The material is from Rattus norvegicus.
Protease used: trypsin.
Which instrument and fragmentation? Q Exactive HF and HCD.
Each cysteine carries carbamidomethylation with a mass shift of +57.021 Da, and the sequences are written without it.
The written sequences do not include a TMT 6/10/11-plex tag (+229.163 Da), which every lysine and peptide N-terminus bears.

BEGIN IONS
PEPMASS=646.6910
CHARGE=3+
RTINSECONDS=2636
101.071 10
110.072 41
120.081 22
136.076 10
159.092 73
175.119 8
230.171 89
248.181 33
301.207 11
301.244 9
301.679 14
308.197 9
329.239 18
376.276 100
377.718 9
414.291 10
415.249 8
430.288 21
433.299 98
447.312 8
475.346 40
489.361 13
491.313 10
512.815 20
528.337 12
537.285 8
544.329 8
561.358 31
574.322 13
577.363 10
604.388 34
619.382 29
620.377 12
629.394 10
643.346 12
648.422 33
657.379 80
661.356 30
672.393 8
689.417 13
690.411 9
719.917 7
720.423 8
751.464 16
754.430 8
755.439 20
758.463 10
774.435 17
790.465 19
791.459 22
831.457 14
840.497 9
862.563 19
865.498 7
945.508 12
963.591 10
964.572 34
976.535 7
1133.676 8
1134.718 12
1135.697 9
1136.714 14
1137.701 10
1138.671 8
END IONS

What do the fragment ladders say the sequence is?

The precursor, m/z 646.6910 with charge state 3+, has neutral mass 1937.051 Da.

y ladder as read from the C-terminus, with water plus a proton (19.018) as the base:
y1 376.276: +357.258 = K(+229.16)
y2 475.346: +99.070 = V
y3 604.388: +129.042 = E
y5 865.498: +261.110 = a mass that would fit F + N
Step from the final y ion to the whole peptide (MH+): 1072.56 = residues not identified by this step

The b series is read from the N-terminus and starts from a proton (1.007):
b1 301.207: +300.200 = A with the terminal +229.16
b3 574.322: +273.115 = a mass that would fit C(+57.02) + L/I, or S + W
b4 661.356: +87.034 = S
b5 774.435: +113.079 = L/I
b6 831.457: +57.022 = G
b7 945.508: +114.051 = N

Across the two ladders, b 945.508 to the complement of y 865.498: 128.06 = Q

These steps get as far as A(273.115 Da)SLGNQ(261.110 Da)EVK, leaving the gaps open. Each L may be isoleucine.

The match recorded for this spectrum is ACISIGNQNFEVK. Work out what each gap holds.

- C(cam)I: calculated 273.115, observed 273.115
- NF: calculated 261.111, observed 261.110
Total: 1937.045 Da calculated, 1937.051 Da from the precursor.

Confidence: near certain, 99%
Labelled peaks:
101.07 → imm(Q)
120.08 → imm(F)
230.17 → whole tag
301.21 → b1+
376.28 → y1+
475.35 → y2+
574.32 → b3+
604.39 → y3+
643.35 → b4-H2O+
661.36 → b4+
774.44 → b5+
831.46 → b6+
865.50 → y5+
945.51 → b7+
976.54 → y6-NH3+
Probable second peptide in the scan: GQLEPPLWTQQGK (3+, m/z 647.37): b2+ 415.25, y2+ 433.30, b3+ 528.34, y3+ 561.36, b4+ 657.38, y4+ 689.42, b5+ 754.43, y5+ 790.47, b7+ 964.57